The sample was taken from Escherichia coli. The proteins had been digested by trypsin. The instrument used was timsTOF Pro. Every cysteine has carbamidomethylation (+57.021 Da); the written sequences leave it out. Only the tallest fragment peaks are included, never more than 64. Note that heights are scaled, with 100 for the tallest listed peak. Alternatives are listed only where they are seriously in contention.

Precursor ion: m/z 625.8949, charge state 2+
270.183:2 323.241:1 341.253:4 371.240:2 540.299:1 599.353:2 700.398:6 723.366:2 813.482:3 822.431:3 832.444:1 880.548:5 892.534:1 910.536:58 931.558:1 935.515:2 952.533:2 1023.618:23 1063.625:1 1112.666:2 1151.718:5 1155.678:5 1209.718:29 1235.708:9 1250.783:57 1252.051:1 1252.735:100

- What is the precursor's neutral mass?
  1249.775 Da, the result of (m/z minus 1.00728) times 2.

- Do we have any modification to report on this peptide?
  None.

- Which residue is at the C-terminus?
  Arginine, R.

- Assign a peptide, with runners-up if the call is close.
  1. VKLPLTLDPVR (high)

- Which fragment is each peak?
  323.241 -> b3-H2O | 341.253 -> b3 | 371.240 -> y3 | 540.299 -> int(PLTLD) | 599.353 -> y5 | 700.398 -> y6 | 813.482 -> y7 | 880.548 -> b8 | 910.536 -> y8 | 1023.618 -> y9 | 1151.718 -> y10 | 1250.783 -> precursor

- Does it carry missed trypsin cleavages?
  1 altogether: after K2.

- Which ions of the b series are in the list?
  b3 and b8.

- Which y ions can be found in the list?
  y3, y5, y6, y7, y8, y9 and y10.

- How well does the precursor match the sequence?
  A theoretical m/z of 625.8952 puts the error at -0.4 ppm.